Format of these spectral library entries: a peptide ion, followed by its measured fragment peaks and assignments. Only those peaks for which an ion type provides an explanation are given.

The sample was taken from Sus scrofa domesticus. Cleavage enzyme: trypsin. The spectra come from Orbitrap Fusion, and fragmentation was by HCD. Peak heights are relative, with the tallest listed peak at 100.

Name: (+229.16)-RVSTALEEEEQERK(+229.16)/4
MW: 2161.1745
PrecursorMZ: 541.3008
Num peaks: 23
102.055 24 immonium E
230.170 100 tag ion
266.691 11 y2++
372.731 19 b5++
376.276 55 y1
395.242 20 y4++
429.274 15 b6++
459.764 20 y5++
493.795 39 b7++
515.350 9 y2-NH3
524.285 22 y6++
558.317 24 b8++
588.805 23 y7++
622.838 36 b9++
644.327 9 y8-H2O++
644.389 14 y3-NH3
653.328 40 y8++
656.389 17 b4-NH3
709.868 24 y9++
727.429 14 b5-NH3
744.456 9 b5
745.388 14 y10++
745.891 17 y10++ M+1
Confidence: 99%

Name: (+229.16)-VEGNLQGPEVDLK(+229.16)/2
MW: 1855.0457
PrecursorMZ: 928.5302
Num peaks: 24
230.170 100 tag ion
301.243 14 a1
329.238 17 b1
376.275 38 y1
430.285 5 a2
440.270 16 b2-H2O
458.281 20 b2
489.360 51 y2
515.301 4 b3
601.351 9 a4
604.386 13 y3
629.345 24 b4
703.454 6 y4
714.433 9 a5
742.429 15 b5
842.492 6 a6
870.487 27 b6
920.014 11 precursor-NH3++
986.569 23 y7
1097.601 6 y8-NH3
1114.627 5 y8
1153.609 5 b9
1227.708 5 y9
1367.702 9 b11
Confidence: 99%

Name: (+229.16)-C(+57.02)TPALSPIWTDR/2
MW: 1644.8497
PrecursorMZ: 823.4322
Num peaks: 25
158.092 5 y1-NH3
159.091 15 immonium W
169.097 4 int PA
175.119 59 y1
230.170 100 tag ion
273.119 5 y2-NH3
362.206 22 a1
390.201 46 b1
463.254 18 a2
491.249 24 b2
560.246 6 y4-NH3
577.272 5 y4
659.338 15 b4
744.427 5 a5
772.421 18 b5
787.410 10 y6
814.425 5 precursor-H2O++
841.443 8 b6-H2O
859.453 21 b6
874.440 9 y7
987.525 5 y8
1058.562 5 y9
1069.588 8 b8
1155.613 37 y10
1256.661 8 y11
Confidence: 99%